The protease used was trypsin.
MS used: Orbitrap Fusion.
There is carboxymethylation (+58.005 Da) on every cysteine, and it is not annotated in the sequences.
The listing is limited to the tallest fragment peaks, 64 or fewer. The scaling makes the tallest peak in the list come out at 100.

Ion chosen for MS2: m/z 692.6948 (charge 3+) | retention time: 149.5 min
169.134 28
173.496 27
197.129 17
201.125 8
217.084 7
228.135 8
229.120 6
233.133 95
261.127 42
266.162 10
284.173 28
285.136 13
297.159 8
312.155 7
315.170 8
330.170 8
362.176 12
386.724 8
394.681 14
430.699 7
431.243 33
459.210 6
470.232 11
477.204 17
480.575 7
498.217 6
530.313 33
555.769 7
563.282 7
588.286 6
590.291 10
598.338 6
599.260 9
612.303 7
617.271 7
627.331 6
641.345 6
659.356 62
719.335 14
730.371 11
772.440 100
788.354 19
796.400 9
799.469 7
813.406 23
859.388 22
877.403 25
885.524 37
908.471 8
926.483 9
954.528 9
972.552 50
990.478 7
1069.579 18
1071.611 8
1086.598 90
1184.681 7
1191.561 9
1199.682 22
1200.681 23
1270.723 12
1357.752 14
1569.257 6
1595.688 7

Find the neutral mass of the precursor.
2075.063 Da, where the mass equals 3 times (m/z − 1.00728).

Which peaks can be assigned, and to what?
y2 (284.17), y3 (431.24), y4 (530.31), y5 (659.36), y6 (772.44), y6(2+) (386.72), y7 (885.52), y8 (972.55), y9 (1086.60), y10 (1199.68), y11 (1270.72), y12 (1357.75), y16(2+) (908.47), b2 (261.13), b3 (362.18), b4 (477.20), b5 (590.29), b6 (719.34), b8 (877.40), b9 (990.48), b11 (1191.56), y2-18 (266.16), y5-18 (641.35), y9-17 (1069.58), b2-64 (197.13), b7-18 (788.35), b8-64 (813.41), b8-18 (859.39), b9-64 (926.48), a2 (233.13), int(SL) (201.13), int(TD) (217.08), int(IN) (228.14), int(DL) (229.12), int(FH) (285.14), int(INS-18) (297.16), int(LTD-18) (312.16), int(INS) (315.17), int(LTD) (330.17), int(TDLE) (459.21), y10 M+1 (1200.68)

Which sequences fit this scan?
M[Oxidation]LTDLESAINSLIEVFHK (almost certain)

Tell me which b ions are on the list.
b2, b3, b4, b5, b6, b8, b9 and b11.

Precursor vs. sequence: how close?
The expected m/z is 692.6942, making the error +0.8 ppm.

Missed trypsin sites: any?
None present.